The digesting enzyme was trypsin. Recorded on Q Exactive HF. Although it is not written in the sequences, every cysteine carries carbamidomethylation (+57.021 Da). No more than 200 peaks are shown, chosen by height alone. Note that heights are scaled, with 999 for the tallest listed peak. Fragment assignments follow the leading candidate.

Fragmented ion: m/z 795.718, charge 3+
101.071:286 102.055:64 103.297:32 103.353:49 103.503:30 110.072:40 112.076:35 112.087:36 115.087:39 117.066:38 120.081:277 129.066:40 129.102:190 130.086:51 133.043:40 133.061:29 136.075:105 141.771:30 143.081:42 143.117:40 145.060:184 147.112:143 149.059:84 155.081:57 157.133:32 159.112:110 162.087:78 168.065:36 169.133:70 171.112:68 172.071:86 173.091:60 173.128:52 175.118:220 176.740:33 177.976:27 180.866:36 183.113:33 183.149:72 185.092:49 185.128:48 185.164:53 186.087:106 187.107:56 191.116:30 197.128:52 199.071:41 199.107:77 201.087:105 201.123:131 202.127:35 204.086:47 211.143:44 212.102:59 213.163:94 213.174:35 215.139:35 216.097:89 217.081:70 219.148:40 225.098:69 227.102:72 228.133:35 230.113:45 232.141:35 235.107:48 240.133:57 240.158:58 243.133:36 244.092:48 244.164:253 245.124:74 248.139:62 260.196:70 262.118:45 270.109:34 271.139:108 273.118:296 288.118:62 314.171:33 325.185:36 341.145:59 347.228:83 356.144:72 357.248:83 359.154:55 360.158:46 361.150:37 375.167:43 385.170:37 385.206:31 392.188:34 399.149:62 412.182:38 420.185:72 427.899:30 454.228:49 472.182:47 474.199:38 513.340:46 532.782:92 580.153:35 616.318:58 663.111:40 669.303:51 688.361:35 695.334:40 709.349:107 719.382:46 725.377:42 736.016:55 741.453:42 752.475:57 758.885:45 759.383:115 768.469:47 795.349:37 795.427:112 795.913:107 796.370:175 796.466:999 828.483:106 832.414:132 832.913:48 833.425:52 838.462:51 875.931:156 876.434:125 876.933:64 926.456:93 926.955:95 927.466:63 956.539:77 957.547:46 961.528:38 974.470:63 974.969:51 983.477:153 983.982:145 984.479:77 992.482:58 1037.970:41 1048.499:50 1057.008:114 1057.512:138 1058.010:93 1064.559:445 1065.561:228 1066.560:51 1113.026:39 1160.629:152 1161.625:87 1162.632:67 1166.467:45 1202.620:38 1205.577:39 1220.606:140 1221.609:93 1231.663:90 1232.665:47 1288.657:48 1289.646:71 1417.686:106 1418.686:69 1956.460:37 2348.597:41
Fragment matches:
147.112: y1 +K
260.196: y2 +I
347.228: y3 +S
725.377: y6 +TNY
838.462: y7 +L
1064.559: y9 +PE
532.782: y9++
1288.657: y11 +SH
1417.686: y12 +E
709.349: y12++
758.885: y13++ +V
832.414: y14++ +F
875.931: y15++ +S
926.456: y16++ +T
983.477: y17++ +N
1057.008: y18++ +F
145.060: b2 +SG
273.118: b3 +Q
420.185: b4 +F
129.102: y1-H2O
130.086: y1-NH3
974.470: y17-H2O++
1048.499: y18-NH3++
117.066: a2
245.124: a3
392.188: a4
101.071: imm(Q)
102.055: imm(E)
110.072: imm(H)
120.081: imm(F)
136.075: imm(Y)
832.913: y14++ isotope
876.434: y15++ isotope
876.933: y15++ 2nd isotope
926.955: y16++ isotope
974.969: y17-H2O++ isotope
983.982: y17++ isotope
984.479: y17++ 2nd isotope
1057.512: y18++ isotope
1058.010: y18++ 2nd isotope
1065.561: y9 isotope
1066.560: y9 2nd isotope
1418.686: y12 isotope
Sequences that fit:
1. SGQFNTSFVESHPELTNYSIK	99%
Theoretical neutral mass: 2384.1285 Da
Explained intensity: 37%
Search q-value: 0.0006
Residues whose order the peaks leave open: S1-G2, S11-H12, P13-E14, T16-Y18